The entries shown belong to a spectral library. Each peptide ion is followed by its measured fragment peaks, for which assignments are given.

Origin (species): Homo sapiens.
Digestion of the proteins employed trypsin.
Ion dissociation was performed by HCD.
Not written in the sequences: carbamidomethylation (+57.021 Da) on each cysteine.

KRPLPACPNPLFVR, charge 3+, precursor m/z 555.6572
631.397 100 <y5>
842.494 80 <y7>
732.456 36
412.237 31 <b7++>
212.104 30 <int. PN>
663.437 30 <b6>
133.044 23 <imm(C(cam))>
398.239 21
755.452 19
823.468 19 <b7>
421.751 18 <y7++>
316.202 16 <y5++>
421.259 16 <y3>
550.986 15
215.141 14
183.150 14 <int. PL-CO>
756.408 13
169.134 13
621.530 13
745.440 12 <y6>
120.082 12 <imm(F)>
340.734 12
175.120 11 <y1>
616.936 11
627.399 11
211.145 11 <int. PL>
825.470 11 <y7-NH3>
137.117 10
495.343 10 <b4>
643.144 10
635.440 10 <a6>
129.103 10
621.731 10
187.146 9
534.346 9 <y4>
617.138 9
621.327 9
517.786 9 <b9++>
617.327 9
184.110 9 <int. PN-CO>
Estimated confidence: confident

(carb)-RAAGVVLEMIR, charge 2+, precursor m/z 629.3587
620.845 100 <prec-NH3++>
607.856 96
175.119 75 <y1>
120.081 42
129.102 37 <int. GV-CO>
419.243 26 <y3>
599.346 21
760.439 21 <y6>
104.053 20 <imm(M)>
558.324 20
839.468 19 <b8>
200.115 16 <b1>
102.056 15 <imm(E)>
916.523 15 <y8>
271.178 14 <y2-NH3>
115.087 14
136.076 14
229.155 13
597.344 13 <b6>
110.072 13
362.204 12
822.444 12 <b8-NH3>
158.093 11 <y1-NH3>
796.460 11
112.088 10 <imm(R-NH3)>
1059.592 10
1058.588 7 <y10>
183.088 6
365.155 6
147.113 6
157.097 6 <int. GV>
970.509 5 <b9>
254.125 5 <b2-NH3>
215.140 5 <int. LE-CO>
661.369 5 <y5>
243.134 5 <int. LE>
402.217 5 <y3-NH3>
859.498 5 <y7>
261.156 4
811.472 4 <a8>
Estimated confidence: confident

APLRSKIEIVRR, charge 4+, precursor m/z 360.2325
456.295 100 <y11+++>
342.473 76 <y11++++>
423.944 67 <y10+++>
342.724 51 <y11++++ iso1>
175.120 17 <y1>
450.620 14
272.192 11 <y4++>
393.256 9 <y6++>
386.249 7 <y9+++>
418.268 7
336.712 6 <y5++>
413.261 5 <y3-NH3>
596.881 5
500.819 5 <y8++>
338.220 5
485.320 4 <int. LRSK>
450.292 4
605.887 4
338.464 4
291.690 4
129.103 3
141.102 3 <a2>
582.372 3 <int. PLRSK>
183.150 3
337.969 3
655.390 3 <y5-NH3>
147.113 3
412.753 3
824.505 3
526.347 3 <y4-NH3>
348.233 2
627.396 2 <y10-NH3++ iso1>
158.093 2 <y1-NH3>
504.306 2
626.898 2 <y10-NH3++>
157.135 2
110.072 1
334.236 1
430.289 1 <y3>
469.296 1
Estimated confidence: confident

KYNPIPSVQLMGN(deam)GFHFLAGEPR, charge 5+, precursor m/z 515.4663
272.172 100 <y2>
503.262 60 <b4>
406.209 55 <b3>
294.679 37
389.181 36 <b3-NH3>
642.357 36 <y6>
789.426 33 <y7>
529.274 23 <y5>
185.092 21 <int. PS>
167.082 21 <int. PS-H2O>
412.220 17 <int. PSVQ>
266.150 17 <int. PSV-H2O>
458.237 17 <y4>
486.238 16 <b4-NH3>
485.251 16 <b4-H2O>
110.072 15 <imm(H)>
286.166 15
175.119 15 <y1>
183.149 15
181.134 14
157.097 13 <int. PS-CO>
361.187 13
388.236 13
255.145 12 <y2-NH3>
926.485 12 <y8>
388.196 11 <b3-H2O>
525.305 10 <int. PSVQL>
651.816 9 <y12++>
228.134 9 <int. VQ>
284.161 8 <int. PSV>
285.135 8 <int. FH>
717.336 7 <y13++>
469.207 7
159.113 7
1302.625 6 <y12>
198.124 6
315.167 6 <int. SVQ>
616.345 6 <b5>
301.187 6
685.380 5
Estimated confidence: confident

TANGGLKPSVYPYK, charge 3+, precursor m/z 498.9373
145.097 100 <a2>
661.859 63 <y12++>
129.102 59 <y1-H2O>
173.092 53 <b2>
853.445 47 <y7>
407.229 41 <y3>
604.837 23 <y11++>
147.113 20 <y1>
229.093 18 <int. NGG>
136.076 16 <imm(Y)>
653.345 16 <y12-NH3++>
120.081 16
697.379 15 <y13++>
233.165 13
570.293 13 <y4>
489.761 11
916.486 10
130.086 9 <y1-NH3>
427.226 9 <y7++>
261.123 7 <int. YP>
981.541 7 <y8>
342.177 6 <int. NGGL>
688.865 6 <y13-NH3++>
576.327 6 <y10++>
618.242 6
286.177 6
753.428 5
310.176 5 <y2>
175.119 5
668.405 5
491.273 5 <y8++>
233.129 5 <int. YP-CO>
716.921 5
172.071 5 <int. NG>
756.394 5 <y6>
770.429 5
699.354 5
691.783 4
974.424 4
492.296 4
Estimated confidence: confident